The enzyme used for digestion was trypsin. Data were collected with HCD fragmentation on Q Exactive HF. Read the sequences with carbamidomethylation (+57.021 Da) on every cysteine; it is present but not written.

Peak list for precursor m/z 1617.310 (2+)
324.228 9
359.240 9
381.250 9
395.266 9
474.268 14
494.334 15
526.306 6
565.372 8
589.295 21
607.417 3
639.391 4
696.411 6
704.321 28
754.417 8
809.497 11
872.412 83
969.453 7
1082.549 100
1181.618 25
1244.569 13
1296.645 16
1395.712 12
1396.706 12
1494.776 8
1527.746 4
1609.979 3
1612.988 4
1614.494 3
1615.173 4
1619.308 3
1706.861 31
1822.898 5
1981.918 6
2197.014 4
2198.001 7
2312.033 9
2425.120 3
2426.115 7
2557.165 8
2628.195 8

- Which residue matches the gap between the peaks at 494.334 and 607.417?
  Gap: 113.083 | Match: leucine or isoleucine (L/I) | Residue mass: 113.084

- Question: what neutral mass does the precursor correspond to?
  3232.605 Da, where the mass equals 2 times (m/z − 1.00728).

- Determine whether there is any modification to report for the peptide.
  Yes, it bears deamidation on N25.

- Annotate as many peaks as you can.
  359.240: y3 +AIR; 474.268: y4 +D; 589.295: y5 +D; 704.321: y6 +N(deam); 872.412: y8 +PA; 1082.549: y10 +PI; 1181.618: y11 +V; 1296.645: y12 +D; 1395.712: y13 +V; 1494.776: y14 +V; 1706.861: y16 +PD; 1981.918: y18 +CD; 2197.014: y20 +TN; 2312.033: y21 +D; 2425.120: y22 +L; 381.250: b4; 494.334: b5 +I; 607.417: b6 +I; 809.497: b8 +AM; 1527.746: b14; 324.228: internal IPI; 395.266: internal PIIA; 526.306: internal PIIAM; 639.391: internal PIIAML; 1396.706: y13 13C; 2198.001: y20 13C; 2426.115: y22 13C

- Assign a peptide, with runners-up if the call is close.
  1. LGIPIIAMLDTNCDPDVVDVPIPAN(deam)DDAIR 0.99